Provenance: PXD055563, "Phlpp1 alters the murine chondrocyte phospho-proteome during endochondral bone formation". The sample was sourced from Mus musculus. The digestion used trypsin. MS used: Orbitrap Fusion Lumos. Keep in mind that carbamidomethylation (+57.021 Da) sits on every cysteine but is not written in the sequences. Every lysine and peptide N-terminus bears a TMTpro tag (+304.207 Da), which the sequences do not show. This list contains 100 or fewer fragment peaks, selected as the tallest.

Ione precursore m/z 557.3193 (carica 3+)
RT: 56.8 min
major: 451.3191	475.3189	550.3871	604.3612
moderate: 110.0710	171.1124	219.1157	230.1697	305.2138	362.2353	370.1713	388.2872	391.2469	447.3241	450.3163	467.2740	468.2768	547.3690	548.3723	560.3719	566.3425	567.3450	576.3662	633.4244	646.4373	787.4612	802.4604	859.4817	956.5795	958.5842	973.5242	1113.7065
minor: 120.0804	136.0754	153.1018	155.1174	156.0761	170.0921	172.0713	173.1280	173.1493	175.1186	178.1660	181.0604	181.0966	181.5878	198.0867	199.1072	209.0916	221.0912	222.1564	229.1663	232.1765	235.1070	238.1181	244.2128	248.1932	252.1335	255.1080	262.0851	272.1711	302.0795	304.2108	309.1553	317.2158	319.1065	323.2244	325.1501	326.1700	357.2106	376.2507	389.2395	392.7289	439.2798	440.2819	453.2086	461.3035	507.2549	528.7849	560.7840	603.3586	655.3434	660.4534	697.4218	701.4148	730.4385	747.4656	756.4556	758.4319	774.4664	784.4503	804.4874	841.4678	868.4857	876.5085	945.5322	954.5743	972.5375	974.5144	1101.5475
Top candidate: GIEPTGNM[Oxidation]VK, probability 99%
Mods: oxidation on M8
Precursor error: -0.3 ppm
Intensity explained: 56%
Cleavages seen: 9 of 9
Order not shown by the fragments: none
Peak assignments: 451.3191: y1+, 550.3871: y2+, 697.4218: y3+, 868.4857: y5+, 362.2353: b1+, 475.3189: b2+, 604.3612: b3+, 701.4148: b4+, 802.4604: b5+, 859.4817: b6+, 973.5242: b7+, 633.4244: y3-CH4SO+, 747.4656: y4-CH4SO+, 804.4874: y5-CH4SO+, 784.4503: b5-H2O+, 841.4678: b6-H2O+, 447.3241: a2+, 576.3662: a3+, 774.4664: a5+, 945.5322: a7+, 171.1124: internal-PT-CO, 172.0713: internal-GN, 181.0966: internal-PT-H2O, 199.1072: internal-PT, 262.0851: internal-NM[Oxidation], 319.1065: internal-GNM[Oxidation], 370.1713: internal-PTGN, 305.2138: intact tag